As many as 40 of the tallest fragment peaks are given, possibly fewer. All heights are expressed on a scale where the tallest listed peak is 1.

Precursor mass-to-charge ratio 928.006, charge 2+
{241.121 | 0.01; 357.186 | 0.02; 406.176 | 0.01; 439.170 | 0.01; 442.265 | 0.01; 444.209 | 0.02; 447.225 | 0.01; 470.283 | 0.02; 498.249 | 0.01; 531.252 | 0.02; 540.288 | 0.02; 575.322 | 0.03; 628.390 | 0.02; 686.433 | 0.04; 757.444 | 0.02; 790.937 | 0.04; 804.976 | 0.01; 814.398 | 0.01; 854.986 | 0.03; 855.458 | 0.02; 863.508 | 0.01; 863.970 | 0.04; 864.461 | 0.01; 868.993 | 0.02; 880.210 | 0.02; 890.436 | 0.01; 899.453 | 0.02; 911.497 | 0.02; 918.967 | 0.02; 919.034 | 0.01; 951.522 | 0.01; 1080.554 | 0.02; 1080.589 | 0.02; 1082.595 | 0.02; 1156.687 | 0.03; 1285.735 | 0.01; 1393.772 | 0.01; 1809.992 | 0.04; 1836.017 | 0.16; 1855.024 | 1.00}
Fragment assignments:
b5 575.322
y5-H2O 628.390
y15++ 863.970
y8 951.522
y9 1080.554
y12 1393.772
Proposed sequence: KFDALTVETFGTRIEK
Estimated confidence: strong, 90%
Matched intensity: 7%; Bond coverage: 5 of 15; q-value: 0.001; Stretches of unproven order: F2-A4, T6-V7, T9-K16

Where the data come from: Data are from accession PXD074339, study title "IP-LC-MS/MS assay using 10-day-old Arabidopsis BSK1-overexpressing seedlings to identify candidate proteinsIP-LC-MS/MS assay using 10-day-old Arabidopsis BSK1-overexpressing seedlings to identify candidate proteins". Sample from Arabidopsis thaliana. Sample details: material: seedlings; time: 10 days; extract: anti-GFP immunoprecipitation. Peptides were generated by digestion with trypsin. Instrument: timsTOF Pro; fragmentation: CID.